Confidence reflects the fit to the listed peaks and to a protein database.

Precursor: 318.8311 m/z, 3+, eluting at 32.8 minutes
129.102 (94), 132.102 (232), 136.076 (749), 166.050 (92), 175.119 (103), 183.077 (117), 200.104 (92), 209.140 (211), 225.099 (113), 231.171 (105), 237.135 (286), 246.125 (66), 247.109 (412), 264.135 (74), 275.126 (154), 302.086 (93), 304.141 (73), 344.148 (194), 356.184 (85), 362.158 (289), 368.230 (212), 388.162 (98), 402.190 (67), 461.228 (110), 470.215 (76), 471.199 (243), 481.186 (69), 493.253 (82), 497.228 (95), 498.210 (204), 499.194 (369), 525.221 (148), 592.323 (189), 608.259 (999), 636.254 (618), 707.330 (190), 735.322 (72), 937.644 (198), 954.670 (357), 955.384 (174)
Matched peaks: 132.10 = y_1 +I; 231.17 = y_2 +V; 368.23 = y_3 +H; 592.32 = y_5 +SH; 200.10 = b_2 +AQ; 183.08 = b_2-NH3; 344.15 = int SHH-H2O; 362.16 = int SHH; 388.16 = int YSH; 461.23 = int SHHV; 525.22 = int YSHH; 136.08 = Y immonium
What it could be:
#1 AQYSHHVI (99%)
Formula: C43H63N13O12
Mass error: -0.5 ppm
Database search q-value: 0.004
From protein: Protein EFR3 homolog A (EFR3A, Q14156)
Organism: Homo sapiens
Precursor neutral mass: 953.471 Da
Order taken from the database: A1-Q2, S4-H5

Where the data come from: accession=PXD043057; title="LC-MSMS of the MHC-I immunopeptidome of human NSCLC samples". Sample species: Homo sapiens. Experimental condition: material: lung tumor tissue; clinical group: non-small cell lung carcinoma; extract: MHC class I immunoprecipitation (W6/32), eluted peptides. The peptides were not produced by a protease digestion step. Note that the instrument was orbitrap.